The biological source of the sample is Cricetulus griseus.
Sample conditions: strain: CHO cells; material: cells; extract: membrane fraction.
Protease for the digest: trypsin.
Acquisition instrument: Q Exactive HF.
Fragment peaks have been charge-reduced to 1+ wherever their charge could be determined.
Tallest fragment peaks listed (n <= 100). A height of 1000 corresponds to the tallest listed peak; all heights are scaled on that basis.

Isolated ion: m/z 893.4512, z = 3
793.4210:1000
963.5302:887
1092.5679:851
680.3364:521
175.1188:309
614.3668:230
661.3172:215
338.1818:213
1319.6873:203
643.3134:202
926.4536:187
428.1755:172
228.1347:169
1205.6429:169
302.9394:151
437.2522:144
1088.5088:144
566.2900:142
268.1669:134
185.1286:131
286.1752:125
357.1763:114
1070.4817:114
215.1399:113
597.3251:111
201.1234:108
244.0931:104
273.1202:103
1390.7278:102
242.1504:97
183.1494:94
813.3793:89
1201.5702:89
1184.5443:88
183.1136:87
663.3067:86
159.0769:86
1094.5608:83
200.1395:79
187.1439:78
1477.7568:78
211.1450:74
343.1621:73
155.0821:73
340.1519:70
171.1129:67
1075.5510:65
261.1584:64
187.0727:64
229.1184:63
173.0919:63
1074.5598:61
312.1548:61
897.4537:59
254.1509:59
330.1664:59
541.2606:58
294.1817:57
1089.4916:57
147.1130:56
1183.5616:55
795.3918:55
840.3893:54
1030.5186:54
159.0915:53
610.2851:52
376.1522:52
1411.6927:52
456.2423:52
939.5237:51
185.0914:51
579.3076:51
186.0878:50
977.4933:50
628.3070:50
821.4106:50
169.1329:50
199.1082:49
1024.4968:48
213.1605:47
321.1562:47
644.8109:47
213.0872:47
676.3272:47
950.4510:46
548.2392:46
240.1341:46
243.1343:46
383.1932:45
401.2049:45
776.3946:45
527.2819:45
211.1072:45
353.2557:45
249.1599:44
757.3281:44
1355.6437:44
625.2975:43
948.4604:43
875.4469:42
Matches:
1. IATLDM[Oxidation]PSDQISANLEAVINEVYR | 99%
Monoisotopic mass: 2677.3269 Da; Intensity explained: 76%; Cleavages seen: 16 of 23; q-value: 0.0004; Precursor neutral mass: 2677.332 Da; Residues whose order the peaks leave open: I1-A2, L4-M6, P7-Q10, A17-V18
Peak labels: internal-AT-H2O at 155.0821 | internal-SA at 159.0769 | internal-AV at 171.1129 | internal-AT at 173.0919 | y1 at 175.1188 | internal-IS-H2O at 183.1136 | internal-PS at 185.0914 | b2 at 185.1286 | internal-AN at 186.0878 | internal-TL-CO at 187.1439 | internal-NL-CO at 200.1395 | internal-IS at 201.1234 | internal-VI at 213.1605 | internal-TL at 215.1399 | internal-NL at 228.1347 | internal-LD at 229.1184 | internal-QI at 242.1504 | internal-LE at 243.1343 | internal-DQ at 244.0931 | b3-H2O at 268.1669 | internal-SAN at 273.1202 | b3 at 286.1752 | internal-TLD-H2O at 312.1548 | y2-NH3 at 321.1562 | internal-TLD at 330.1664 | y2 at 338.1818 | internal-NEV at 343.1621 | internal-DQI at 357.1763 | internal-LDM[Oxidation] at 376.1522 | internal-ATLD at 401.2049 | internal-PSDQ at 428.1755 | y3 at 437.2522 | internal-VINE at 456.2423 | internal-PSDQI at 541.2606 | y4 at 566.2900 | b6-CH4SO at 597.3251 | b6-H2O at 643.3134 | b6 at 661.3172 | y5-NH3 at 663.3067 | y5 at 680.3364 | y6-NH3 at 776.3946 | y6 at 793.4210 | y7-NH3 at 875.4469 | y8 at 963.5302 | b10-CH4SO at 1024.4968 | b10-H2O at 1070.4817 | y9-H2O at 1074.5598 | y9-NH3 at 1075.5510 | b10 at 1088.5088 | y9 at 1092.5679 | b11-H2O at 1183.5616 | b11-NH3 at 1184.5443 | b11 at 1201.5702 | y10 at 1205.6429 | y11 at 1319.6873 | y12 at 1390.7278 | y13 at 1477.7568